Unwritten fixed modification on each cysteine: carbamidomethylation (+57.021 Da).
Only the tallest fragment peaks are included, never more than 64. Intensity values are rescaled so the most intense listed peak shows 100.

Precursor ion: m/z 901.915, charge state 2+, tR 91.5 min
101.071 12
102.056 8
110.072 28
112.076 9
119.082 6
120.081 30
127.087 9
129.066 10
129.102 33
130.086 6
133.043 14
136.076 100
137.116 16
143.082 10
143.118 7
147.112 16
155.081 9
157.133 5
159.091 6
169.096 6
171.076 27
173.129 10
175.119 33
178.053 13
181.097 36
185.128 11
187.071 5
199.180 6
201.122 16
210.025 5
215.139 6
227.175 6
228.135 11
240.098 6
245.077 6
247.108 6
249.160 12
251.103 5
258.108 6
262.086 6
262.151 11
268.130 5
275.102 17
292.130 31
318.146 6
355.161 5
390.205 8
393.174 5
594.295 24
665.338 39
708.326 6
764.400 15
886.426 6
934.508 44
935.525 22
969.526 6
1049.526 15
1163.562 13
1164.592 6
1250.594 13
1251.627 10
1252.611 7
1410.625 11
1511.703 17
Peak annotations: y1 175.12, y2 262.15, y3 390.21, y5 594.30, y6 665.34, y7 764.40, y9 934.51, y10 1049.53, y11 1163.56, y12 1250.59, y13 1410.63, y14 1511.70, b2 292.13, b3 393.17, b2-NH3 275.10, AG internal 129.07, VAG internal 228.14, TC internal 262.09, immonium Q 101.07, immonium F 120.08, immonium C(cam) 133.04, immonium Y 136.08
Best match: YQTCSNN(deam)GLVAGFQSR (high, 99%)
Mods: deamidation on N7
Calculated mass: 1801.8053 Da
Matched intensity: 52%
Protein: Dermatopontin (DPT, Q07507)
Location: 103-118
Observed mass: 1801.815 Da

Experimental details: Organism of origin: Homo sapiens. Experimental condition: material: breast tumour tissue (FFPE) spiked with super-SILAC mix. These are HCD spectra.